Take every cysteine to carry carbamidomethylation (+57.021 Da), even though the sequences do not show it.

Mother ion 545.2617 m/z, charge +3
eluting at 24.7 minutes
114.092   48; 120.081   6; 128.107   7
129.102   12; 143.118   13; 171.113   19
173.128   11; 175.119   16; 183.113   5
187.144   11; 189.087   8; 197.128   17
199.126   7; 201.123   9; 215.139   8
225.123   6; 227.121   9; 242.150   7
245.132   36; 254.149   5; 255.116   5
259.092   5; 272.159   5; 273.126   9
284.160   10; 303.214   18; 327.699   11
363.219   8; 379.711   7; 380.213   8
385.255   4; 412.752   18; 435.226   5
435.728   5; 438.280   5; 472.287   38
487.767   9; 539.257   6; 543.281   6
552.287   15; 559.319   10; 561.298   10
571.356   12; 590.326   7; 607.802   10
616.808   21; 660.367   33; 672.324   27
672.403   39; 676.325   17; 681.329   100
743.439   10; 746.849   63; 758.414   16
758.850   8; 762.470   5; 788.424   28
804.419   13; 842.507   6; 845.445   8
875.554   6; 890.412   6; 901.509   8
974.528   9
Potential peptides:
1. [+42.0106]-VMEEEGLKDEEKR: very strong
Modifications: acetylation on the N-terminus; Chemical formula: C67H112N18O27S; Monoisotopic mass: 1632.7665 Da; Error: -2.0 ppm; Share of listed intensity explained: 51%; Bonds covered: 10 of 12; Precursor neutral mass: 1632.763 Da
Marked peaks:
| m/z | ion |
|---|---|
| 175.12 | y1 |
| 303.21 | y2 |
| 561.30 | y4 |
| 676.33 | y5 |
| 804.42 | y6 |
| 974.53 | y8 |
| 487.77 | y8(2+) |
| 552.29 | y9(2+) |
| 616.81 | y10(2+) |
| 681.33 | y11(2+) |
| 746.85 | y12(2+) |
| 273.13 | b2 |
| 607.80 | y10-18(2+) |
| 672.32 | y11-18(2+) |
| 255.12 | b2-18 |
| 114.09 | a1 |
| 245.13 | a2 |
| 539.26 | precursor-18(3+) |
| 143.12 | GL-28 internal |
| 171.11 | GL internal |
| 259.09 | EE internal |

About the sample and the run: Sample species: Homo sapiens. Conditions of this sample: strain: A549; material: cells; treatment: TNF-alpha; extract: FLAG-TNF receptor complex pull-down, in-gel digestion; method: SILAC labelling; fraction: 5. Proteins were cut into peptides with trypsin. Fragmentation: HCD.